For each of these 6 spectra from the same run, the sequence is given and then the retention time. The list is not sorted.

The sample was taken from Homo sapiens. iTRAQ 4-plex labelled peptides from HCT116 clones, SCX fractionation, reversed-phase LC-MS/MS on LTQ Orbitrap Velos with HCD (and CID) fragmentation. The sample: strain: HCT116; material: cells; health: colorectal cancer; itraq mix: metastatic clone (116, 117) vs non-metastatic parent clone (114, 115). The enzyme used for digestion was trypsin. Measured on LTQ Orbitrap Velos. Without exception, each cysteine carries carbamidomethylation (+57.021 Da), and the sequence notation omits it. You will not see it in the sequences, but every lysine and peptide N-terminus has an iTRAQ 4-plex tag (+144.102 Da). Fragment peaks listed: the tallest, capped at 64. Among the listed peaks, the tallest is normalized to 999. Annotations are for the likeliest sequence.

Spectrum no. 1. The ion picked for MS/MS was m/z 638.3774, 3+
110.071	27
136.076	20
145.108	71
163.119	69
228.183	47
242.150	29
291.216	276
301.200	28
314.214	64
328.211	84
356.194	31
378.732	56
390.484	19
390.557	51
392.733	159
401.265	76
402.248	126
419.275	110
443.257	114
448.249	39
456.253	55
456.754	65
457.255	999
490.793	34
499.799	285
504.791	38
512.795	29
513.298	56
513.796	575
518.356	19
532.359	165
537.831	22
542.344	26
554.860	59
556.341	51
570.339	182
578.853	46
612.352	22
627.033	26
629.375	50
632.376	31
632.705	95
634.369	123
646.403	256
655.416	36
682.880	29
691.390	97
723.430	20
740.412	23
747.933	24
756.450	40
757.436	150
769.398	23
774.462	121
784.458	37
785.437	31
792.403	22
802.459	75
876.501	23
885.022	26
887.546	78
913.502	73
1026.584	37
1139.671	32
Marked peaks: y1 +K 291.216, y2 +Q 419.275, y3 +L 532.359, y4 +N 646.403, y5 +Q 774.462, y6 +L 887.546, b2 +TK 518.356, b3 +H 655.416, b3^2+ 328.211, b4 +E 784.458, b4^2+ 392.733, b5 +E 913.502, b5^2+ 457.255, b6 +I 1026.584, b6^2+ 513.796, b7 +L 1139.671, b7^2+ 570.339, b8^2+ +Q 634.369, b9^2+ +N 691.390, b10^2+ +L 747.933, y2-18 401.265, y2-17 402.248, y4-17 629.375, y5-17 757.436, y8-18^2+ 556.341, b5-18^2+ 448.249, b6-18^2+ 504.791, b9-17^2+ 682.880, precursor-18^3+ 632.376, precursor-17^3+ 632.705, int LQ 242.150, int LQN 356.194, Imm-H 110.071, whole tag 145.108
Plausible peptides: {"TKHEEILQNLQK": "very high"}
RT (min): 39.0

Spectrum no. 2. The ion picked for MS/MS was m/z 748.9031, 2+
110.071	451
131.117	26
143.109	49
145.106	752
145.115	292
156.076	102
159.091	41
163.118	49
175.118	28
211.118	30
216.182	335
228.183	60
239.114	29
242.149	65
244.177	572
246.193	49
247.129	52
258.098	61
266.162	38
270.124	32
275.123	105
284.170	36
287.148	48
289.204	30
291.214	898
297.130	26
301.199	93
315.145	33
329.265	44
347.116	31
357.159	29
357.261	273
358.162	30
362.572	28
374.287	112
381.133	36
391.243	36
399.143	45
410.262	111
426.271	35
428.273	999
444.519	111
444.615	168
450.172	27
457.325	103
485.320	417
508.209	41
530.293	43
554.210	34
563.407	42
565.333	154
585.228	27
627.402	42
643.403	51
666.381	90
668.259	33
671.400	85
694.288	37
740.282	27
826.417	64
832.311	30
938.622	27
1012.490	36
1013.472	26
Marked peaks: y1 +K 291.214, y2 +H 428.273, y3 +H 565.333, y4 +T 666.381, y5 +C 826.417, y6 +W 1012.490, b1 +V 244.177, b2 +I 357.261, b3 +Q 485.320, b4 +W 671.400, y2-18 410.262, a1 216.182, a2 329.265, a3 457.325, a4 643.403, int TH-28 211.118, int TH 239.114, int IQ 242.149, int HH-28 247.129, int HH 275.123, int QW-28 287.148, int QW 315.145, int WC 347.116, int CTH-18 381.133, int CTH 399.143, int WCTH 585.228, Imm-H 110.071, Imm-W 159.091, whole tag 145.106
Plausible peptides: {"VIQWCTHHK": "very high"}
RT (min): 30.2

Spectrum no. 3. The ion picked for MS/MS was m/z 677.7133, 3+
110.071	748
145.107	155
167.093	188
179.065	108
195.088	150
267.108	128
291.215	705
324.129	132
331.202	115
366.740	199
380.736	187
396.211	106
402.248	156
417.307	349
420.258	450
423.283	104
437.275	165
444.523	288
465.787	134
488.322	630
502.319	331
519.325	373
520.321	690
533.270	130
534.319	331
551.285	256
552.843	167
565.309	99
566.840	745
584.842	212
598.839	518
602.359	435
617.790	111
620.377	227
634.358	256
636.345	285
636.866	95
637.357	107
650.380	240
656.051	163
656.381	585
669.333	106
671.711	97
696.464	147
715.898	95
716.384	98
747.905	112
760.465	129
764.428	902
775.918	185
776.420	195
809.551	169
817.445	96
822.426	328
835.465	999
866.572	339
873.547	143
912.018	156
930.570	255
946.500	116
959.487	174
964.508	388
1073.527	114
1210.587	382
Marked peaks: y1 +K 291.215, y2 +E 420.258, y3 +V 519.325, y4 +T 620.377, y6 +SG 764.428, y7 +A 835.465, y8 +E 964.508, y9^2+ +H 551.285, y11^2+ +LG 636.345, b1 +K 417.307, b3^2+ +PM(ox) 331.202, b4 +V 760.465, b4^2+ 380.736, b5 +L 873.547, b5^2+ 437.275, b6 +G 930.570, b6^2+ 465.787, b7^2+ +H 534.319, b8^2+ +E 598.839, b9^2+ +A 634.358, y2-18 402.248, y4-18 602.359, y8-18 946.500, b4-64 696.464, b5-64 809.551, b6-64 866.572, b12-18^2+ 747.905, precursor-64^3+ 656.381, precursor-18^3+ 671.711, int GH-28 167.093, int GH 195.088, int HE 267.108, int GHE 324.129, Imm-H 110.071, whole tag 145.107
Plausible peptides: {"KPM(ox)VLGHEASGTVEK": "very high"}
RT (min): 28.8

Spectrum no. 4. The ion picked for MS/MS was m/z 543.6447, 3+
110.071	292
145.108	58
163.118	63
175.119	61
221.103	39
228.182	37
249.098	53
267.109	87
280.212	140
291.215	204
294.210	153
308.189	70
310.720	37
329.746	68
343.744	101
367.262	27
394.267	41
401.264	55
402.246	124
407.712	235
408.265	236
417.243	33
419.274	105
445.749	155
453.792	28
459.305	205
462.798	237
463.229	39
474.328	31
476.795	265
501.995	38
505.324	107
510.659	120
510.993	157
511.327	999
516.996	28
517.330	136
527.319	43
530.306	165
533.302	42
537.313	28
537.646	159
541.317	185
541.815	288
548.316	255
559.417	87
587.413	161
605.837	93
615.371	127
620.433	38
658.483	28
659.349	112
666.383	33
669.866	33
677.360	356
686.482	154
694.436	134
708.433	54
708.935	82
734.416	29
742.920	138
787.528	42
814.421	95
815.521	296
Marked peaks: y1 +K 291.215, y2 +Q 419.274, y3 +E 548.316, y4 +E 677.360, y5 +H 814.421, y5^2+ 407.712, b2 +KG 474.328, b3 +I 587.413, b3^2+ 294.210, b4 +V 686.482, b4^2+ 343.744, b5 +E 815.521, b5^2+ 408.265, b6^2+ +H 476.795, b7^2+ +E 541.317, b8^2+ +E 605.837, b9^2+ +Q 669.866, y2-18 401.264, y2-17 402.246, y3-18 530.306, y4-18 659.349, y6-18^2+ 463.229, a3 559.417, a4 658.483, a5 787.528, precursor-18^3+ 537.646, int EH-18 249.098, int EH 267.109, Imm-H 110.071, whole tag 145.108
Plausible peptides: {"KGIVEHEEQK": "very high"}
RT (min): 12.5

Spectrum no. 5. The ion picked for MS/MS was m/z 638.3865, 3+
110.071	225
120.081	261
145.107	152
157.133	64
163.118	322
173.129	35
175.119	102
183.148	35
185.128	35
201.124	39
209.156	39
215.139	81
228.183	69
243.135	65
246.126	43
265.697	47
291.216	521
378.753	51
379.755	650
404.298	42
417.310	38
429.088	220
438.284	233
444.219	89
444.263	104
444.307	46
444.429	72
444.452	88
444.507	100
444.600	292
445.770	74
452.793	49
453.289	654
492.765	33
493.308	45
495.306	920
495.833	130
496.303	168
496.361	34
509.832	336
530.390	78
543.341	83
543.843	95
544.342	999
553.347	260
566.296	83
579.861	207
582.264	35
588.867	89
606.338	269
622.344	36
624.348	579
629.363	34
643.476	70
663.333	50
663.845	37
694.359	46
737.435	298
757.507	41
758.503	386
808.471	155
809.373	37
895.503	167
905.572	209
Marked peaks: y1 +K 291.216, y2 +F 438.284, y3 +G 495.306, y4 +E 624.348, y5 +L 737.435, y6 +A 808.471, y7 +S 895.503, b1 +K 417.310, b1^2+ 209.156, b2 +I 530.390, b2^2+ 265.697, b3 +I 643.476, b4 +D 758.503, b4^2+ 379.755, b5 +F 905.572, b5^2+ 453.289, b6^2+ +L 509.832, b7^2+ +S 553.347, b8^2+ +A 588.867, y4-18 606.338, b7-18^2+ 544.342, b8-18^2+ 579.861, int AL-28 157.133, int LS-28 173.129, int AL 185.128, int LS 201.124, int LE-28 215.139, int LE 243.135, Imm-F 120.081, whole tag 145.107, y3 isotope 496.303
Plausible peptides: {"KIIDFLSALEGFK": "very high"}
RT (min): 130.8

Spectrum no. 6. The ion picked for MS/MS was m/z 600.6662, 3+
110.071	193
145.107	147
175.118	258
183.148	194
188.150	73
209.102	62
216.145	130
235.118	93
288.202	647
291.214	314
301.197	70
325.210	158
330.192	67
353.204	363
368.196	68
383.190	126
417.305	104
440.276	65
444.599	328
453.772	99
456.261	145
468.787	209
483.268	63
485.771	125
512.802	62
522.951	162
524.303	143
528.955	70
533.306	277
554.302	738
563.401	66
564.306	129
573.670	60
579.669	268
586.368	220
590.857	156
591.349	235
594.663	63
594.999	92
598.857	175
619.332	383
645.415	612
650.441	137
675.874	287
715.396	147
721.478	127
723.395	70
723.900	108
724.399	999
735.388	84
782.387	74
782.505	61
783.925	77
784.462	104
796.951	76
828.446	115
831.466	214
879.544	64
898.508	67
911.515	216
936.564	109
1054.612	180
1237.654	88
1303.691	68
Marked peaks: y1 +K 291.214, y3 +SK 650.441, y4 +A 721.478, y6 +GT 879.544, y6^2+ 440.276, y7 +G 936.564, y7^2+ 468.787, y8^2+ +E 533.306, y10 +GD 1237.654, y10^2+ 619.332, y11^2+ +L 675.874, y12^2+ +P 724.399, y12^3+ 483.268, y13^3+ +H 528.955, b1 +A 216.145, b2 +H 353.204, b6 735.388, b6^2+ 368.196, y8-18^2+ 524.303, y12-18^2+ 715.396, y13-18^2+ 783.925, a1 188.150, a2 325.210, precursor-18^3+ 594.663, int HP 235.118, int PLGD 383.190, Imm-H 110.071, whole tag 145.107, precursor-18^3+ isotope 594.999
Plausible peptides: {"AHPLGDEGGTASKK": "very high"}
RT (min): 11.9